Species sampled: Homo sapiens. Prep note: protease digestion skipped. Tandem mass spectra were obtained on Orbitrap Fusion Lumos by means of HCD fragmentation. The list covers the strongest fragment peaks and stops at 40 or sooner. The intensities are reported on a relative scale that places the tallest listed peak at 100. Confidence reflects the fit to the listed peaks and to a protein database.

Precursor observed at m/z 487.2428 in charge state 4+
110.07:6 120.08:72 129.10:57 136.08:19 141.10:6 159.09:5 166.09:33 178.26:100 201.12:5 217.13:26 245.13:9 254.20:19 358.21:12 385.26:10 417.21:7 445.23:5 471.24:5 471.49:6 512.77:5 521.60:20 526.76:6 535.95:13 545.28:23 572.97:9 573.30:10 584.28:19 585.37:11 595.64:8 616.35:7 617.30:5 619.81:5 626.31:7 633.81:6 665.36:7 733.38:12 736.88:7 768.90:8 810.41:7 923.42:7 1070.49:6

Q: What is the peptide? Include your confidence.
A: PFSKKDWYDVKAPAM(+15.99)F
Certainty: confident, 98%
Competing matches: none close

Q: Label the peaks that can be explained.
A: 120.08 F immonium; 136.08 Y immonium; 159.09 W immonium; 166.09 y1+; 217.13 a2+; 245.13 b2+; 417.21 y4-CH4SO+; 445.23 b7++; 471.24 parent-CH4SO++++; 471.49 parent-CH4SO++++ M+1; 521.60 b13+++; 526.76 b8++; 545.28 b14+++; 584.28 b9++; 616.35 y6-CH4SO+; 633.81 b10++; 733.38 b12++

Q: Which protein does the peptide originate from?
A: Small ribosomal subunit protein eS1 (RPS3A, P61247), residues 24 to 39.

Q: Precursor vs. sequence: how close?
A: Calculation gives m/z 487.2434, hence an error of -1.2 ppm.

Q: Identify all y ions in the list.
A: y1.